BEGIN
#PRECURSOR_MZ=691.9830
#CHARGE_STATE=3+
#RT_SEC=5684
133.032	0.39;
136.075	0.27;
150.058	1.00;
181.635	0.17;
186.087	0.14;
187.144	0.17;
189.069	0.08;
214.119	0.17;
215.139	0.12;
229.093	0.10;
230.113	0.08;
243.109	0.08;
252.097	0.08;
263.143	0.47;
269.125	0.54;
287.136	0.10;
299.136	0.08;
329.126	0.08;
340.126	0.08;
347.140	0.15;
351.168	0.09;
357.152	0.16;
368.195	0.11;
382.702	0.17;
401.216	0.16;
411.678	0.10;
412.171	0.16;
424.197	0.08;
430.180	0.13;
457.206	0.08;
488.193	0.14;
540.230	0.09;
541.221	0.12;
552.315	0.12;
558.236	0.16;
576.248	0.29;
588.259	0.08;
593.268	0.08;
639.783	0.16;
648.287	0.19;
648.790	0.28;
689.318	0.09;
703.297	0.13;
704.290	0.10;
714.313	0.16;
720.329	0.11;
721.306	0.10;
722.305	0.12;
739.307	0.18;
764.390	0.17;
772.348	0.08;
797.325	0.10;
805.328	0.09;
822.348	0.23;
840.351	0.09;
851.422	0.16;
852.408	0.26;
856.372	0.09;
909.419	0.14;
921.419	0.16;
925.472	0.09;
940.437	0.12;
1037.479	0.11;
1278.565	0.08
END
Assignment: MGGTTQYTVNNQMVNATLM - highly likely
Mods: none | Elemental formula: C85H140N24O30S3 | Explained intensity: 43% | Cleavages seen: 7 of 18 | Neutral mass: 2072.927 Da | Termini: one end was not made by the enzyme | Stretches of unproven order: M1-G2, G3-T4, T5-Q6, V9-T17
Fragment annotation: y1 150.058; y2 263.143; b2 189.069; b4 347.140; b6 576.248; b7 739.307; b8 840.351; b4-18 329.126; b5-18 430.180; b6-18 558.236; b7-18 721.306; b8-18 822.348; b9-18 921.419; parent^2 1037.479; NAT-18 internal 269.125; NAT internal 287.136; NNQ internal 357.152; NNQM internal 488.193; Y immonium 136.075

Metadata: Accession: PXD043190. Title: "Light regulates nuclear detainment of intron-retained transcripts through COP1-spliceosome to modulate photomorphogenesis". The sample was taken from Arabidopsis thaliana. Sample conditions: genotype: DCS3 overexpression (HA tag); treatment: immunoprecipitation bait DCS3 (HA tag). Protease used: trypsin. Fragment spectra were generated by HCD and measured on Orbitrap Fusion.